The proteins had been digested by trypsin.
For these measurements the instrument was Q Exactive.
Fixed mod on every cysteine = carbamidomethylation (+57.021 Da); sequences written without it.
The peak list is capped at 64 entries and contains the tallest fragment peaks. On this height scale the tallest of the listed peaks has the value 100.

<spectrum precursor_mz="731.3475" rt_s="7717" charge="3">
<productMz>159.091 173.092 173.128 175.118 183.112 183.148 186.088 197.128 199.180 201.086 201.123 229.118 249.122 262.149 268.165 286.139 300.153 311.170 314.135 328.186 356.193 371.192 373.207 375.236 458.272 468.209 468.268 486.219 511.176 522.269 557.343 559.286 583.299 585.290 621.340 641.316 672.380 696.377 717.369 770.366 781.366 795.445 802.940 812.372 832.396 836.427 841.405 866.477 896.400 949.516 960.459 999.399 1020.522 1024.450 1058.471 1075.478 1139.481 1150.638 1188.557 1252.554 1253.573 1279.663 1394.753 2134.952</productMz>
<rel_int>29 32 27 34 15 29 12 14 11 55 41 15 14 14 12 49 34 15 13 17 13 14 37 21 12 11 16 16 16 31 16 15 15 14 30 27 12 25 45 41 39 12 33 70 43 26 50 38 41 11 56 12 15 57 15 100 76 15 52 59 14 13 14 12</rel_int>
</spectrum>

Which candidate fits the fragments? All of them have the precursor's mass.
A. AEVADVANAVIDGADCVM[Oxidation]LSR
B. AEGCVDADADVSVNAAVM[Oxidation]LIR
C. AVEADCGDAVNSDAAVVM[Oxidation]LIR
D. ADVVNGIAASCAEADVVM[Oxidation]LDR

Result: A, AEVADVANAVIDGADCVM[Oxidation]LSR. Tally of matched b and y ions: 18 for A, 2 for B, 4 for C and 2 for D.

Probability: 99%
Peak assignments:
- 173.092: a2
- 175.118: y1
- 201.086: b2
- 262.149: y2
- 286.139: int VAD
- 300.153: b3
- 311.170: y5²⁺
- 328.186: int VID
- 356.193: int VANA
- 371.192: b4
- 375.236: y3
- 458.272: y4-CH4SO
- 468.209: b5-H2O
- 486.219: b5
- 522.269: y4
- 557.343: y5-CH4SO
- 585.290: b6
- 621.340: y5
- 717.369: y6-CH4SO
- 770.366: b8
- 781.366: y6
- 832.396: y7-CH4SO
- 841.405: b9
- 896.400: y7
- 960.459: y9-CH4SO
- 1024.450: y9
- 1075.478: y10-CH4SO
- 1139.481: y10
- 1252.554: y11